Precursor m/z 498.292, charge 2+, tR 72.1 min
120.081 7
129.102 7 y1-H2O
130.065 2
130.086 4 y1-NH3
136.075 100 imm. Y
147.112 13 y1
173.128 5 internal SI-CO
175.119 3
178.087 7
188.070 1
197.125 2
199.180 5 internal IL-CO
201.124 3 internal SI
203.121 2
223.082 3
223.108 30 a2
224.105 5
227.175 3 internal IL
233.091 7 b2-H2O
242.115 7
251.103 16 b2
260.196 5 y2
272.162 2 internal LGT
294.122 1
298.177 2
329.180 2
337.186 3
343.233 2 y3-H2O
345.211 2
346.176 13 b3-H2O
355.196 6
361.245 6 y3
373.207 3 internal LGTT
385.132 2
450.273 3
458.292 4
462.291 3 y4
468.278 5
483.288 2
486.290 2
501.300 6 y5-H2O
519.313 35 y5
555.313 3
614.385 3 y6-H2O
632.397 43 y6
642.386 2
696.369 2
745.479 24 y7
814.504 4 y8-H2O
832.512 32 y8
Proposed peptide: YSILGTTLK (prob. 99%)
Elemental formula: C46H78N10O14 | Intensity explained: 83% | From protein: WD repeat-containing protein 1 (WDR1, O75083) | Position in protein: 472-480 | Measured neutral mass: 994.569 Da | Termini: one end was not made by the enzyme

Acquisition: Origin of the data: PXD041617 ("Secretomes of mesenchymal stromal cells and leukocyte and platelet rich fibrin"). The sample under study is from Homo sapiens. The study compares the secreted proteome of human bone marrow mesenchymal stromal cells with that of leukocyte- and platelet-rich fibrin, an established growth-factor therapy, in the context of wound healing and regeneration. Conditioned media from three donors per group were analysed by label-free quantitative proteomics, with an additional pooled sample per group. Conditions of this sample: material: L-PRF conditioned medium; extract: conditioned medium, 3 kDa ultrafiltration. Digestion: trypsin. MS2 spectra: HCD, acquired on LTQ Orbitrap Elite.